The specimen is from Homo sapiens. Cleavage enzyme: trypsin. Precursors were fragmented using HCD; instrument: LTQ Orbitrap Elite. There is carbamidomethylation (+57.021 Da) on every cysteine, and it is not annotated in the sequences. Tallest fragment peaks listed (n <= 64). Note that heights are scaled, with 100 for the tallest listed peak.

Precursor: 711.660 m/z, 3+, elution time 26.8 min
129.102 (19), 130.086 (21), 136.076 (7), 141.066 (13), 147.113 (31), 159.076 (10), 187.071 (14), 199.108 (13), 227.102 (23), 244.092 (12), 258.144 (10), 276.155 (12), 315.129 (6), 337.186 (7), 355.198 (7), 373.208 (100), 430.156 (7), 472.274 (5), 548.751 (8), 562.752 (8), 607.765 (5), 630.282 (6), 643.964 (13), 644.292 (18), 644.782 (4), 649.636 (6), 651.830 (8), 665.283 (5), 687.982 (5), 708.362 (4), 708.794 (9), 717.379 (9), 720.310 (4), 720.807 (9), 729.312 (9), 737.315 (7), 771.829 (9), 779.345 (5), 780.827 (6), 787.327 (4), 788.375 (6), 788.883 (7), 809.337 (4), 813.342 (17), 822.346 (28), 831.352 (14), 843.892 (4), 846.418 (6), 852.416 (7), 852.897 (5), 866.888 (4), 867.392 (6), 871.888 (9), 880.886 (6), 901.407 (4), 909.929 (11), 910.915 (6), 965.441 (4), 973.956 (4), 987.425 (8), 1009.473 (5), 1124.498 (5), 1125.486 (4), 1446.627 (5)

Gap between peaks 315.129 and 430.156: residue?
The spacing of 115.027 matches aspartate (D), whose residue mass is 115.027.

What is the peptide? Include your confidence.
ADQDQCIRHYEGSTVPEK
Confidence: 0.99

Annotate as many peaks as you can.
y1-H2O at 129.102, y1-NH3 at 130.086, imm(Y) at 136.076, y1 at 147.113, a2 at 159.076, b2 at 187.071, PE-CO internal at 199.108, PE internal at 227.102, DQ internal at 244.092, y2-H2O at 258.144, y2 at 276.155, b3 at 315.129, y3-H2O at 355.198, y3 at 373.208, b4 at 430.156, y4 at 472.274, b9 2+ at 562.752, b10 2+ at 644.292, y16 3+ at 649.636, y11 2+ at 651.830, y17 3+ at 687.982, y12 2+ at 708.362, b11 2+ at 708.794, y7 at 717.379, b12 2+ at 737.315, b13-H2O 2+ at 771.829, b13 2+ at 780.827, y13 2+ at 788.375, y13 2+ isotope at 788.883, b14-H2O 2+ at 822.346, b14 2+ at 831.352, y14-NH3 2+ at 843.892, y8 at 846.418, y14 2+ at 852.416, b15-H2O 2+ at 871.888, b15 2+ at 880.886, y15-NH3 2+ at 901.407, y15 2+ at 909.929, y16-NH3 2+ at 965.441, y16 2+ at 973.956, b8 at 987.425, y9 at 1009.473, b9 at 1124.498